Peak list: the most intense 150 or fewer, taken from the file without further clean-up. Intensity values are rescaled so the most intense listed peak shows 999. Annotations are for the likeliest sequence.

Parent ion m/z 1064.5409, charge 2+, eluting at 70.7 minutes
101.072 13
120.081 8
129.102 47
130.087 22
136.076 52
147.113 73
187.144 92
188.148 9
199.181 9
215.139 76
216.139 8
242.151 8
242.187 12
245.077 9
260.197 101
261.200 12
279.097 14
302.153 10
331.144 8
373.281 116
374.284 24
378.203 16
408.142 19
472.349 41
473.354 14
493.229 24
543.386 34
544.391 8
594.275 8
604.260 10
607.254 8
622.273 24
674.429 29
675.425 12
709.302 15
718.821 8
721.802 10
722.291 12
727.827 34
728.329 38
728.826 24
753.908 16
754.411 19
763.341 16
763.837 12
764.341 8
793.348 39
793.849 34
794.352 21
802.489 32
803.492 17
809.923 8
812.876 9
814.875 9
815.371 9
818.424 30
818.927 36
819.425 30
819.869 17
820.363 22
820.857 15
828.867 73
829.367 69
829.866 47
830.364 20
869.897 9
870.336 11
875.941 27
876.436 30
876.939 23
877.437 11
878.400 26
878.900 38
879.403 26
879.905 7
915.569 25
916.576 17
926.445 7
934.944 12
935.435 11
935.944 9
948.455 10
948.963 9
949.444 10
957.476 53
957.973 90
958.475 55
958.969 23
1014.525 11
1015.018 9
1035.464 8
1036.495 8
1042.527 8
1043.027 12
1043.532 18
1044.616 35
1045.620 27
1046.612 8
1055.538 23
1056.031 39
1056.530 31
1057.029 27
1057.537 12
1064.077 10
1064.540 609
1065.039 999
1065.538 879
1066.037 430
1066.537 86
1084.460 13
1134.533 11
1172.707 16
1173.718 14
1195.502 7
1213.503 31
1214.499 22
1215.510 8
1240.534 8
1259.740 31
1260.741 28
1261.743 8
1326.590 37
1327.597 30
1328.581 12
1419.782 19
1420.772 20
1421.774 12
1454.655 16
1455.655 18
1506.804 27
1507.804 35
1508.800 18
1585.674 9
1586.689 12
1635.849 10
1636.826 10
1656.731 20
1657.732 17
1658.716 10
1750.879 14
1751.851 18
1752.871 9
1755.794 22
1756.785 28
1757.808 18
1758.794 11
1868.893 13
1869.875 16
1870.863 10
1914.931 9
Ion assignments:
y1 +K: 147.113
y2 +L: 260.197
y3 +L: 373.281
y4 +V: 472.349
y5 +A: 543.386
y6 +M: 674.429
y7 +Q: 802.489
y8 +I: 915.569
y9 +E: 1044.616
y10 +K: 1172.707
y11 +S: 1259.740
y12 +C(cam): 1419.782
y13 +S: 1506.804
y13^2+: 753.908
y14 +E: 1635.849
y14^2+: 818.424
y15 +D: 1750.879
y15^2+: 875.941
y16^2+ +Y: 957.476
b2 +TL: 215.139
b3 +Y: 378.203
b4 +D: 493.229
b5 +E: 622.273
b6 +S: 709.302
b9 +C(cam)SK: 1084.460
b10 +E: 1213.503
b10^2+: 607.254
b11 +I: 1326.590
b12 +Q: 1454.655
b12^2+: 727.827
b13 +M: 1585.674
b13^2+: 793.348
b14 +A: 1656.731
b14^2+: 828.867
b15 +V: 1755.794
b15^2+: 878.400
b16 +L: 1868.893
b16^2+: 934.944
y1-H2O: 129.102
y1-NH3: 130.087
y2-H2O: 242.187
y14-NH3^2+: 809.923
b5-H2O: 604.260
b10-H2O: 1195.502
b12-H2O^2+: 718.821
b14-H2O^2+: 819.869
b14-NH3^2+: 820.363
b15-NH3^2+: 869.897
a2: 187.144
a5: 594.275
parent-H2O^2+: 1055.538
parent-NH3^2+: 1056.031
parent^2+: 1064.540
int IQ: 242.151
int DE: 245.077
int YD: 279.097
int MAV: 302.153
int QMA: 331.144
int YDE: 408.142
imm Q: 101.072
imm Y: 136.076
a2 13C: 188.148
y2 13C: 261.200
y3 13C: 374.284
y4 13C: 473.354
y5 13C: 544.391
b12^2+ 13C: 728.329
b12^2+ 13C2: 728.826
y13^2+ 13C: 754.411
b13^2+ 13C: 793.849
b13^2+ 13C2: 794.352
y7 13C: 803.492
y14^2+ 13C: 818.927
y14^2+ 13C2: 819.425
b14^2+ 13C: 829.367
b14^2+ 13C2: 829.866
b14^2+ 13C3: 830.364
y15^2+ 13C: 876.436
y15^2+ 13C2: 876.939
y15^2+ 13C3: 877.437
b15^2+ 13C: 878.900
b15^2+ 13C2: 879.403
b15^2+ 13C3: 879.905
y8 13C: 916.576
y16^2+ 13C: 957.973
y16^2+ 13C2: 958.475
y16^2+ 13C3: 958.969
y9 13C: 1045.620
parent-NH3^2+ 13C: 1056.530
parent-NH3^2+ 13C2: 1057.029
parent-NH3^2+ 13C3: 1057.537
parent^2+ 13C: 1065.039
parent^2+ 13C2: 1065.538
parent^2+ 13C3: 1066.037
y10 13C: 1173.718
b10 13C: 1214.499
b10 13C2: 1215.510
y11 13C: 1260.741
y11 13C2: 1261.743
b11 13C: 1327.597
b12 13C: 1455.655
y13 13C: 1507.804
y13 13C2: 1508.800
b13 13C: 1586.689
b14 13C: 1657.732
b15 13C: 1756.785
First choice: TLYDESC(cam)SKEIQMAVLLK
Confidence: 99%
Modified residues: carbamidomethylation on C7
Calculated mass: 2127.0592 Da
Mass error: +3.8 ppm
Intensity explained: 91%
Backbone bonds with an ion: 16 of 17
Organism: Homo sapiens
Neutral mass: 2127.067 Da

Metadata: Source species: Homo sapiens. Recorded for this sample: extract: whole proteome; method: triplex SILAC (light/medium/heavy), basic reversed-phase fractionation, Q Exactive; silac mix: light DMSO, medium lenalidomide 1 uM, heavy lenalidomide 10 uM; fraction: 10. Digestion was done with trypsin. Acquired with HCD fragmentation.